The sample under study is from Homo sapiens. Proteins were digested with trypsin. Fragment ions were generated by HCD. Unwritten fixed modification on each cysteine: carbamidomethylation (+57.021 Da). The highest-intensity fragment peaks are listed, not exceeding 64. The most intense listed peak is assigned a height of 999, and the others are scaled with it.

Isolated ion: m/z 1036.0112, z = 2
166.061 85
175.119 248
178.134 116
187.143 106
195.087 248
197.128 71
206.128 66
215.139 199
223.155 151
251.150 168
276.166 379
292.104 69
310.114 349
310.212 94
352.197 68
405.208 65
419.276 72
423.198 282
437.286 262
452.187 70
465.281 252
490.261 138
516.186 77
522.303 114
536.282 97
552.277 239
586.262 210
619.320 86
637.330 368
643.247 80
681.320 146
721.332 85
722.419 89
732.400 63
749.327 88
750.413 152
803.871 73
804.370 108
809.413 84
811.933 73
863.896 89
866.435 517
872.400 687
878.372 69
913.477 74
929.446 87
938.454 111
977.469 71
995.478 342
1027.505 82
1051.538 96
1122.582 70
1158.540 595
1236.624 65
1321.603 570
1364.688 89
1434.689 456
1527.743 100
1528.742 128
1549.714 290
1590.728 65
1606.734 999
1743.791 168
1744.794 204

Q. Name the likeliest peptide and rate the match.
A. LTIHGDLYYEGKEFETR
Estimated confidence: 99%
Next best: n/a

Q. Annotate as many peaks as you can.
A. 175.119: y1, 187.143: a2, 195.087: int. HG, 197.128: b2-H2O, 215.139: b2, 223.155: int. IH-CO, 251.150: int. IH, 276.166: y2, 310.114: int. HGD, 310.212: b3-H2O, 352.197: int. TIH, 405.208: y3, 423.198: int. IHGD, 437.286: a4, 465.281: b4, 522.303: b5, 552.277: y4, 619.320: b6-H2O, 637.330: b6, 681.320: y5, 722.419: a7, 732.400: b7-H2O, 750.413: b7, 803.871: y13^2+, 804.370: y13^2+ 13C, 809.413: y6, 863.896: y14-NH3^2+, 866.435: y7, 872.400: y14^2+, 913.477: b8, 977.469: y8-H2O, 995.478: y8, 1158.540: y9, 1321.603: y10, 1434.689: y11, 1549.714: y12, 1606.734: y13, 1743.791: y14, 1744.794: y14 13C

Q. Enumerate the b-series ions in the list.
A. b2, b4, b5, b6, b7 and b8.

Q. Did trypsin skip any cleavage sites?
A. Yes; the enzyme missed 1, after K12.

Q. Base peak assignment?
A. Ion y13 is the peak at m/z 1606.734: the last 13 residues (GDLYYEGKEFETR), charge 1+.

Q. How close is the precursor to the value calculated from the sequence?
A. theoretical_mz=1036.0102; error=+1.0 ppm.